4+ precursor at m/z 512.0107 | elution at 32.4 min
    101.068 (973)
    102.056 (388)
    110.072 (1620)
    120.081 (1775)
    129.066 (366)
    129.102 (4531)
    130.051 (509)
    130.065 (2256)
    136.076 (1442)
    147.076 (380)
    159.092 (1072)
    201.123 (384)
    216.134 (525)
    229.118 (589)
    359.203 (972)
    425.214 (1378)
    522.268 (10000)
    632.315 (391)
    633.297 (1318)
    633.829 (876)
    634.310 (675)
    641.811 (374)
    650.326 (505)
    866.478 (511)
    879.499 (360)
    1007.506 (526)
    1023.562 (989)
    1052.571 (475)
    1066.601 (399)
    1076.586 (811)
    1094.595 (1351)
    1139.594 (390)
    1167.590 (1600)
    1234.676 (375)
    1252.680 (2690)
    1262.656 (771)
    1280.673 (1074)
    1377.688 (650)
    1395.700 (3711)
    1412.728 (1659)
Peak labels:
425.21 → y3
522.27 → y4
650.33 → y5
229.12 → b2
879.50 → b8
1094.60 → b11
1280.67 → b12
1395.70 → b13
632.32 → y5-H2O
633.30 → y5-NH3
1076.59 → b11-H2O
1262.66 → b12-H2O
1377.69 → b13-H2O
201.12 → a2
1066.60 → a11
1252.68 → a12
216.13 → int. SK
110.07 → immonium H
136.08 → immonium Y
159.09 → immonium W
Call: IDSKKVAHGGTWDQPSRY, probability 90%
PTMs: none
Formula: C90H137N27O28
Precursor mass error: +0.5 ppm
Intensity explained: 60%
Backbone bonds with an ion: 7 of 17
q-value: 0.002
Source protein: Aldehyde dehydrogenase, dimeric NADP-preferring (Aldh3a1, P47739)
Location: 298-315
Taxon: Mus musculus
Neutral mass: 2044.014 Da
Order not shown by the fragments: I1-D2, S3-H8, G9-T11, S16-Y18

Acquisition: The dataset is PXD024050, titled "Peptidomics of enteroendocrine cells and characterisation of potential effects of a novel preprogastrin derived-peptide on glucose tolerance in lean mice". The sample material stems from Mus musculus. The peptides were measured without protease digestion. The spectra were recorded on Q Exactive.